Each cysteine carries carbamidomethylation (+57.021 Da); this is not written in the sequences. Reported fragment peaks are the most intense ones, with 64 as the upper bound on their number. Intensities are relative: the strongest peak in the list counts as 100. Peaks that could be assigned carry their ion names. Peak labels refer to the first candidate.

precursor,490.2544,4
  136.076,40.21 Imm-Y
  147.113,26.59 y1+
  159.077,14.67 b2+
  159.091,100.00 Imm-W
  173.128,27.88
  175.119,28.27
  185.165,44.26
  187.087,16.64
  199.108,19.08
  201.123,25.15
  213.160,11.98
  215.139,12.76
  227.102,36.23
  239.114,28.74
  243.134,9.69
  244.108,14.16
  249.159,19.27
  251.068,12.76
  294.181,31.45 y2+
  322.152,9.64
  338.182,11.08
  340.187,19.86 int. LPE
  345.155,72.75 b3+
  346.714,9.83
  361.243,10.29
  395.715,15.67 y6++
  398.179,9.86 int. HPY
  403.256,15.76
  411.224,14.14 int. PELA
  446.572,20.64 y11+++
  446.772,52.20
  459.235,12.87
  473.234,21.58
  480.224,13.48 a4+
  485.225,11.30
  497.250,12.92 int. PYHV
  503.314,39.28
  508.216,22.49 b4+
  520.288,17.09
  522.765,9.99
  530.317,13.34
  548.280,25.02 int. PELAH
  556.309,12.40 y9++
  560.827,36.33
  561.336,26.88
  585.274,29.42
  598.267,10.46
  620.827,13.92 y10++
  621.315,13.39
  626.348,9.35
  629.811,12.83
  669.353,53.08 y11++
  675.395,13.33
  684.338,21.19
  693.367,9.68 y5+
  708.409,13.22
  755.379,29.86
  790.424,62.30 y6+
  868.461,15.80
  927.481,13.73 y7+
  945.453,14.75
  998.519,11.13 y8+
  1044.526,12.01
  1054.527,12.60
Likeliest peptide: TGWYLPELAHPYHVFK (prob. 99%)
Formula: C97H132N22O22; Explained intensity: 43%; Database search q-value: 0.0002; From protein: DJ-1/PfpI domain-containing protein (PMEA_00004279, A0AAU9WCP5); Precursor neutral mass: 1956.988 Da; Order taken from the database: T1-G2, Y12-V14

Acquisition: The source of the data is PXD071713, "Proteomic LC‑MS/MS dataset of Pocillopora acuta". This one is from Pocillopora acuta. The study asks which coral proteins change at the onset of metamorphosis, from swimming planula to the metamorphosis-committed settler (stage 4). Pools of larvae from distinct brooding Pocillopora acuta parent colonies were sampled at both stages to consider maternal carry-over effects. Proteolysis was carried out with trypsin. Which instrument and fragmentation? Q Exactive HF and HCD.